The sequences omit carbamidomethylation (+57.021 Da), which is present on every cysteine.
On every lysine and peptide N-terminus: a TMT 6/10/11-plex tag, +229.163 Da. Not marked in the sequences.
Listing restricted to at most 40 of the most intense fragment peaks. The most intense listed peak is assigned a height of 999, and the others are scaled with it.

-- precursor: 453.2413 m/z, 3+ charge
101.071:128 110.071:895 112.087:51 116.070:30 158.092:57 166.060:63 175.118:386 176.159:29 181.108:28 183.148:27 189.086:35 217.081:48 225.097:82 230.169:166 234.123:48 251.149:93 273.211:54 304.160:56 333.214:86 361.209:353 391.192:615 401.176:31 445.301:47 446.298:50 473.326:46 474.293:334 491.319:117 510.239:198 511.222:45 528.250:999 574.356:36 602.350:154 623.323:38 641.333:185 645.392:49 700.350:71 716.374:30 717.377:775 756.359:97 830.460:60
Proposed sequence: MLQDLHSER
P(correct): 99%
Next best: nothing close
Chemical formula: C54[13C]4H97N16[15N]O18S
Monoisotopic mass: 1356.7023 Da
Precursor mass error: -0.1 ppm
Bonds covered: 8 of 8
Observed mass: 1356.702 Da
Order not fixed by the main ion series: none
Interpreted peaks: 528.250 [y4], 110.071 [H immonium], 717.377 [b4], 391.192 [y3], 175.118 [y1], 361.209 [b1], 474.293 [b2], 510.239 [y4-18], 641.333 [y5], 230.169 [cleaved tag], 602.350 [b3], 101.071 [Q immonium], 756.359 [y6], 251.149 [int LH], 333.214 [a1], 225.097 [int HS], 700.350 [b4-17], 830.460 [b5], 158.092 [y1-17], 304.160 [y2], 112.087 [R-17 immonium], 446.298 [a2], 217.081 [int SE], 511.222 [y4-17], 623.323 [y5-18], 574.356 [a3], 189.086 [int SE-28]

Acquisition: The sample comes from Nematostella vectensis. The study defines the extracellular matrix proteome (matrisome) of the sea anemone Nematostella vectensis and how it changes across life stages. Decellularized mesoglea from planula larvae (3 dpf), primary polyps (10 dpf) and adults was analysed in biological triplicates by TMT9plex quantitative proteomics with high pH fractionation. Recorded for this sample: material: decellularized mesoglea (extracellular matrix). The protein sample was treated with trypsin for digestion. Note that the instrument was Q Exactive.